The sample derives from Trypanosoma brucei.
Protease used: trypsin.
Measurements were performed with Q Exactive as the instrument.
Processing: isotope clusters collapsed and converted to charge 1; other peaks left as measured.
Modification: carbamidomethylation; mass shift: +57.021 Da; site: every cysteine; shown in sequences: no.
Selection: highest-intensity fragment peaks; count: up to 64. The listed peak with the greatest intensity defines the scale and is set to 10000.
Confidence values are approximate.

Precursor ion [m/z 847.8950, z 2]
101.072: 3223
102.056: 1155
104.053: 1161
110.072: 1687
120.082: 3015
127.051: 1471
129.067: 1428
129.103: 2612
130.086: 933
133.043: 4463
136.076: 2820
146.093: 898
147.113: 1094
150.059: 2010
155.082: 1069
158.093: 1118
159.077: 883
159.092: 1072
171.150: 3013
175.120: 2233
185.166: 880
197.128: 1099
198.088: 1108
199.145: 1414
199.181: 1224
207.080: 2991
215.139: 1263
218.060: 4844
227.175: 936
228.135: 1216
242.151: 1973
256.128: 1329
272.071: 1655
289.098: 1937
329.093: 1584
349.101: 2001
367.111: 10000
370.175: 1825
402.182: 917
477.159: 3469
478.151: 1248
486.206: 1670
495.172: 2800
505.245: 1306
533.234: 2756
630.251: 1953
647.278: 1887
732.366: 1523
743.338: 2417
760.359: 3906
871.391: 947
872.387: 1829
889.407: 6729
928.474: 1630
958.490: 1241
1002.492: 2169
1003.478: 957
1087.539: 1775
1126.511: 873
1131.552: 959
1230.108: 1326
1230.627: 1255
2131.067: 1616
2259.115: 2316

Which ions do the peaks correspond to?
immonium Q at 101.072, immonium E at 102.056, immonium M at 104.053, immonium C(cam) at 133.043, immonium Y at 136.076, y1 at 150.059, a2 at 171.150, b2 at 199.145, y2 at 207.080, int. PGT at 256.128, y3-H2O at 349.101, y3 at 367.111, int. PGTN at 370.175, int. IQC at 402.182, y4-H2O at 477.159, y4 at 495.172, int. NYNL at 505.245, int. PGTNY at 533.234, int. PGTNYN at 647.278, b10 at 1087.539

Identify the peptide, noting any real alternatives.
#1 VVPGTNYNLEIQCGM 0.99

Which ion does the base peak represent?
m/z 367.111 is labelled y3, which refers to the last 3 residues (CGM), charge 1+.

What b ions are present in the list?
b2 and b10.